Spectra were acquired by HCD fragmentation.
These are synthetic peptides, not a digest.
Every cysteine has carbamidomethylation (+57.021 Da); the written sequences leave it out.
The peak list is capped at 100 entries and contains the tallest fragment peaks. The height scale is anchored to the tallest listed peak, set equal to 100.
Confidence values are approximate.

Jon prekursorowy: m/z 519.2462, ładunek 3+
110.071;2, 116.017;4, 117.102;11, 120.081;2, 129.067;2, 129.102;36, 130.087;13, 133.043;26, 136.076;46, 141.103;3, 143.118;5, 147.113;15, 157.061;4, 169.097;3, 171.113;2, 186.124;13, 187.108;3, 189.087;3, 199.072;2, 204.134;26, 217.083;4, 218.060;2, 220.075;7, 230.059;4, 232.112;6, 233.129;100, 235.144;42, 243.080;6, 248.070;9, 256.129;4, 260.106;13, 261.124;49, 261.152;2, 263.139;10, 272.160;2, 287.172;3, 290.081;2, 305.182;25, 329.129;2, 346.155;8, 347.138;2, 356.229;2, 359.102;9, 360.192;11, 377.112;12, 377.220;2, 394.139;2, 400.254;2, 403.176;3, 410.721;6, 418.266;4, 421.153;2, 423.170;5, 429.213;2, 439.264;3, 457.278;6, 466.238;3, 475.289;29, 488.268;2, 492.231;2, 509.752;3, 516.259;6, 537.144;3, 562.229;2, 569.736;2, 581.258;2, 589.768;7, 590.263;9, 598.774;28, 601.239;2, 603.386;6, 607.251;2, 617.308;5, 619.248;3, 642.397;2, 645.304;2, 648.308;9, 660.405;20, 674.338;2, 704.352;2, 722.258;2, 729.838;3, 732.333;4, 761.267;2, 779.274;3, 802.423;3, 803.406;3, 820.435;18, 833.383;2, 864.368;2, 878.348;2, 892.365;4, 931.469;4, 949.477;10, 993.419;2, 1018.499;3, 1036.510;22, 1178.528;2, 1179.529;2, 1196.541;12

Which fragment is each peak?
147.113 y1 | 204.134 y2 | 305.182 y3 | 418.266 y4 | 475.289 y5 | 603.386 y6 | 660.405 y7 | 820.435 y8 | 410.721 y8++ | 949.477 y9 | 1036.510 y10 | 1196.541 y11 | 598.774 y11++ | 648.308 y12++ | 729.838 y13++ | 261.124 b2 | 360.192 b3 | 607.251 b5 | 569.736 b10++ | 129.102 y1-H2O | 130.087 y1-NH3 | 186.124 y2-H2O | 187.108 y2-NH3 | 287.172 y3-H2O | 400.254 y4-H2O | 457.278 y5-H2O | 642.397 y7-H2O | 802.423 y8-H2O | 803.406 y8-NH3 | 931.469 y9-H2O | 466.238 y9-H2O++ | 1018.499 y10-H2O | 509.752 y10-H2O++ | 1178.528 y11-H2O | 589.768 y11-H2O++ | 590.263 y11-NH3++ | 233.129 a2 | 143.118 int. GL-CO | 171.113 int. GL | 189.087 int. SE-CO | 199.072 int. SE-H2O | 217.083 int. SE | 218.060 int. CG | 220.075 int. CS-CO | 230.059 int. CS-H2O | 232.112 int. VC-CO | 235.144 int. YV-CO | 248.070 int. CS | 260.106 int. VC | 263.139 int. YV | 272.160 int. GLT | 290.081 int. EC | 329.129 int. VCS-H2O | 346.155 int. CGK | 347.138 int. VCS | 356.229 int. GKGL | 359.102 int. CSE-H2O | 377.112 int. CSE | 403.176 int. CGKG | 423.170 int. YVC | 537.144 int. CSEC | 133.043 imm(C(cam)) | 136.076 imm(Y) | 1179.529 y11-H2O 13C

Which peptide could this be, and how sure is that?
PYVCSECGKGLTGK (confident)